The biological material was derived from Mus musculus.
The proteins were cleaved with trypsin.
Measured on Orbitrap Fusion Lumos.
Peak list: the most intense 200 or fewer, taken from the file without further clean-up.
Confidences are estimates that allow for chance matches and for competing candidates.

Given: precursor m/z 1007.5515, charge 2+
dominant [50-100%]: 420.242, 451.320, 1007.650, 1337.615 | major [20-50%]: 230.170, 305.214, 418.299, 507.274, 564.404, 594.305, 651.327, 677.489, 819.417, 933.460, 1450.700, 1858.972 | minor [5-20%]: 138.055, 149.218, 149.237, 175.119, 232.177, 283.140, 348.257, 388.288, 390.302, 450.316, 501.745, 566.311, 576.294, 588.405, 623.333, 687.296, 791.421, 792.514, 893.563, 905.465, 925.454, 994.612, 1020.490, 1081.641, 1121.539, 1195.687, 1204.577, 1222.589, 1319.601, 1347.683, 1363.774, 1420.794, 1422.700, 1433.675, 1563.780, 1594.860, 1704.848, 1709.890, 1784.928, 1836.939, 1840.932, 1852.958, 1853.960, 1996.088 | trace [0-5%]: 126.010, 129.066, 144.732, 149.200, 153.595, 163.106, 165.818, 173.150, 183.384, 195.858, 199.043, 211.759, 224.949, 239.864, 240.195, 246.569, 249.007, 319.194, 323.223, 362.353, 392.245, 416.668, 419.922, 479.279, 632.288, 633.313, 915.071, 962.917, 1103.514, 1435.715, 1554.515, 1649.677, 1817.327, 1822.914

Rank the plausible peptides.
[+304.2071]-DSSGPANSTTDLLK[+304.2071] (99%)

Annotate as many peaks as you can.
283.14,internal PAN
305.21,tag ion
392.25,a1
420.24,b1
451.32,y1
479.28,a2
507.27,b2
564.40,y2
566.31,a3
576.29,b3-H2O
594.31,b3
623.33,a4
633.31,b4-H2O
651.33,b4
677.49,y3
791.42,a6
792.51,y4
819.42,b6
893.56,y5
905.47,a7
933.46,b7
994.61,y6
1020.49,b8
1081.64,y7
1121.54,b9
1195.69,y8
1204.58,b10-H2O
1222.59,b10
1319.60,b11-H2O
1337.62,b11
1363.77,y10
1420.79,y11
1422.70,a12
1433.68,b12-NH3
1450.70,b12
1563.78,b13
1594.86,y13

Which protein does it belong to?
Tensin-1 (Tns1, E9Q0S6), residues 1734 to 1747.

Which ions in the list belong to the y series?
y1, y2, y3, y4, y5, y6, y7, y8, y10, y11 and y13.

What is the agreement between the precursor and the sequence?
The m/z should be 1007.5510 in theory, so the error is +0.4 ppm.

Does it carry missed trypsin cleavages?
It has none.